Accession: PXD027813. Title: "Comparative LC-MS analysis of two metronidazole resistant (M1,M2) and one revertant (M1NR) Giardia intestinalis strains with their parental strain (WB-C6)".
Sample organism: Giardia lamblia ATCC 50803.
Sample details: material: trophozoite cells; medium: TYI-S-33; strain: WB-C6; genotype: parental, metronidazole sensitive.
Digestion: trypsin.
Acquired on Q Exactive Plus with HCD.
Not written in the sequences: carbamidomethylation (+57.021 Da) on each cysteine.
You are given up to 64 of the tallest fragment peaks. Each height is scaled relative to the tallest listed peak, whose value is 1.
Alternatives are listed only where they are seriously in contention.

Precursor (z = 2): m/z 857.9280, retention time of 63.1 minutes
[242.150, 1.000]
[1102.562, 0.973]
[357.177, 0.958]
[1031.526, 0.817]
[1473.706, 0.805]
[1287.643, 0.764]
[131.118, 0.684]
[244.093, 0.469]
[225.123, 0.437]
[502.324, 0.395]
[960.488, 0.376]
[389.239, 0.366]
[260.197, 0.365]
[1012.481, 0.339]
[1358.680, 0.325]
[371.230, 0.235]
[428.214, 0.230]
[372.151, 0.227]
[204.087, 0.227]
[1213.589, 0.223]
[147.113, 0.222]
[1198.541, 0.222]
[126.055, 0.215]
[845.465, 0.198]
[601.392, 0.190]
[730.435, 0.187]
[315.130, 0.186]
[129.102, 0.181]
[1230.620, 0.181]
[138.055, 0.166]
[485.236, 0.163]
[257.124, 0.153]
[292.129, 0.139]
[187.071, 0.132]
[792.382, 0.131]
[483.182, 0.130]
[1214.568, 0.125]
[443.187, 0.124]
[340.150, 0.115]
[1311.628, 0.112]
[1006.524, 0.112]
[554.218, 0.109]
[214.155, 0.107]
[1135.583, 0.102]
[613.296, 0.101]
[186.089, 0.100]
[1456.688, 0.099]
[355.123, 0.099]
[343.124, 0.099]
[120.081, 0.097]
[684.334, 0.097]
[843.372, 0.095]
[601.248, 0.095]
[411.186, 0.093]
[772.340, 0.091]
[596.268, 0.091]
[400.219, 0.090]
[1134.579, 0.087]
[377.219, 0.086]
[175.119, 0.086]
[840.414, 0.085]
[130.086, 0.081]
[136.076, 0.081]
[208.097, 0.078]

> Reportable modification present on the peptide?
No modification to report.

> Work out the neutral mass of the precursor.
Taking the proton mass 1.00728 off the m/z and then multiplying by 2 gives 1713.841 Da.

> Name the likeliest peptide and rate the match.
LQDAGQAADDEVIELK
Confidence in the match: 0.99
Other contenders: none in contention

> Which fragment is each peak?
y1-18 = 129.102, y1-17 = 130.086, y1 = 147.113, int GQ = 186.089, int DA = 187.071, a2 = 214.155, b2-17 = 225.123, b2 = 242.150, int QD = 244.093, int AGQ = 257.124, y2 = 260.197, int QDA = 315.130, b3-17 = 340.150, b3 = 357.177, y3-18 = 371.230, int QDAG = 372.151, y3 = 389.239, a4 = 400.219, b4-17 = 411.186, b4 = 428.214, b5 = 485.236, y4 = 502.324, b6-17 = 596.268, y5 = 601.392, b6 = 613.296, b7 = 684.334, y6 = 730.435, y15-18(2+) = 792.382, y7 = 845.465, y8 = 960.488, y9 = 1031.526, y10 = 1102.562, y11-17 = 1213.589, y11 = 1230.620, y12 = 1287.643, y13 = 1358.680, y14-17 = 1456.688, y14 = 1473.706

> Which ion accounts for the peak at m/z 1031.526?
The peak at m/z 1031.526 is y9: the last 9 residues (ADDEVIELK), charge 1+.